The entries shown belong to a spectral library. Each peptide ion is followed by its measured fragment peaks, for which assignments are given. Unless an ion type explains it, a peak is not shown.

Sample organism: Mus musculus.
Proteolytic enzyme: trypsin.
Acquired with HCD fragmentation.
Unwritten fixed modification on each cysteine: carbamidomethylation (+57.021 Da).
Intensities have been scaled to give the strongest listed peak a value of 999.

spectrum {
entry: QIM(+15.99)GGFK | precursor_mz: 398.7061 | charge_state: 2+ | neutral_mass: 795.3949
mass,rel. int.,ion
101.072,125,a1
120.081,480,immonium F
129.102,933,y1-H2O
130.087,452,y1-NH3
147.113,578,y1
214.155,319,a2
224.140,180,b2-H2O
294.181,232,y2
372.159,206,b3-NH3
389.699,800,p-H2O++
408.224,999,y4
485.218,167,b5-H2O
491.262,574,y5-CH4SO
555.260,478,y5
}
Reliability: 99%

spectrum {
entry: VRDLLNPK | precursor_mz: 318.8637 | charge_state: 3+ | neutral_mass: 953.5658
mass,rel. int.,ion
129.103,362,y1-H2O
130.087,142,y1-NH3
147.113,410,y1
186.106,173,b3++
226.155,128,y2-H2O
244.166,829,y2
341.183,197,y3-NH3
358.209,404,y3
371.204,999,b3
428.255,158,y7++
456.293,213,a4
471.294,144,y4
484.288,911,b4
597.373,186,b5
}
Reliability: 99%